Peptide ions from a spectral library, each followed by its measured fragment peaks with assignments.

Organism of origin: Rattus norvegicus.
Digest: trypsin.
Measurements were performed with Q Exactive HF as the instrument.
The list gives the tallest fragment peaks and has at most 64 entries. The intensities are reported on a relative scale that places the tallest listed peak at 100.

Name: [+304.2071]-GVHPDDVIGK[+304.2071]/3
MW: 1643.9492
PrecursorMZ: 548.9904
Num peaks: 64
110.071 99 H immonium
120.081 16
136.076 23
159.092 15
175.119 49
188.082 10
200.139 8
230.170 28
232.177 9
233.180 20
238.118 11
278.662 11
286.151 9
305.214 70 tag ion
322.241 17
323.225 35
328.114 26 internal PDD
348.256 8
362.236 10 b1
388.289 33
420.241 36
433.309 8 a2
440.283 13
442.273 15
451.320 69 y1
452.248 11
461.304 28 b2
468.278 14
505.329 11
508.341 31 y2
522.357 16
529.305 23
534.266 16
557.300 100
570.368 12 a3
577.381 12
581.393 9
592.411 10
598.359 20 b3
599.393 9
605.321 29
621.426 18 y3
660.343 9
688.340 15
691.467 14
733.369 10
737.516 21
807.556 12
810.442 8 b5
851.603 18
907.597 15
911.606 15
925.470 35 b6
936.479 11
940.493 10
1067.729 26
1348.734 28
1419.773 20
1485.651 26
1489.663 18
1520.820 19
1548.814 76
1619.852 52
1644.896 69
Estimated probability: 0.99